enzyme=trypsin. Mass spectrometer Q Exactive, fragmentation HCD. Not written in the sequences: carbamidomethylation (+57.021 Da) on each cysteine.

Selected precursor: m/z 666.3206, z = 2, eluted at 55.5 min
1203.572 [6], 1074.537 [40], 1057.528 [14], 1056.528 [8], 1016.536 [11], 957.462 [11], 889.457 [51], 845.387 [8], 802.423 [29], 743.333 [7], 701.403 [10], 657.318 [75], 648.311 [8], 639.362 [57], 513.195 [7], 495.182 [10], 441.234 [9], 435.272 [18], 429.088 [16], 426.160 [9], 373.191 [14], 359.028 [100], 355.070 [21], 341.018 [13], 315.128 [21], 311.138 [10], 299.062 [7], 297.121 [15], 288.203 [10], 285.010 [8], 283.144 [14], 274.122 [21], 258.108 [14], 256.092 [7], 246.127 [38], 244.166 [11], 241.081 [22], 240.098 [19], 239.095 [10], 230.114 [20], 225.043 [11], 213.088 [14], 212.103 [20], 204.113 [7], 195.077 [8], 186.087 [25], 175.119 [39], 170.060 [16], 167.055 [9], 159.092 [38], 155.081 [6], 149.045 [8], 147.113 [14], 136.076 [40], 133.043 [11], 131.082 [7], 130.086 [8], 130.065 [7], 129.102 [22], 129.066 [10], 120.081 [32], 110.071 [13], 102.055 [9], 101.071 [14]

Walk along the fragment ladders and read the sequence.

With m/z 666.3206 and charge 2+, the precursor has a neutral mass of 1330.627 Da.

Take water plus a proton (19.018) as the start and read the y series from the C-terminus:
y1 175.119: +156.101 = R
y2 288.203: +113.084 = L/I
y3 435.272: +147.069 = F
y5 639.362: +204.090 = a gap consistent with F + G
y6 802.423: +163.061 = Y
y7 889.457: +87.034 = S
y9 1074.537: +185.080 = a gap consistent with A + N, or G + Q
y10 1203.572: +129.035 = E
Beyond the last y ion, up to the whole peptide (MH+): 128.06 = Q

b ladder as read from the N-terminus, with a proton (1.007) as the base:
b2 258.108: +257.101 = a gap consistent with A + W, or C(+57.02) + P, or E + Q
b3 315.128: +57.020 = G

b 315.128 plus y 889.457 differs from the neutral mass plus two protons by 128.06 = Q

Together the steps give QEGQSY(204.090 Da)FLR, with each open stretch written as its mass. Mass does not tell L from I, so L stands for either.

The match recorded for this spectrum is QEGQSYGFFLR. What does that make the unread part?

The gap of 204.090 is GF, calculated 204.090.
Whole peptide: calculated 1330.631 Da, measured 1330.627.

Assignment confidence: 0.99
Matched peaks: a1 (101.071) | immonium E (102.055) | immonium F (120.081) | immonium Y (136.076) | y1 (175.119) | int(GQ) (186.087) | a2 (230.114) | b2-18 (240.098) | b2-17 (241.081) | b2 (258.108) | y2 (288.203) | b3-18 (297.121) | b3 (315.128) | b4-17 (426.160) | y3 (435.272) | b5-17 (513.195) | y5 (639.362) | precursor-18^2+ (657.318) | y6 (802.423) | y7 (889.457) | y9-18 (1056.528) | y9 (1074.537) | y10 (1203.572)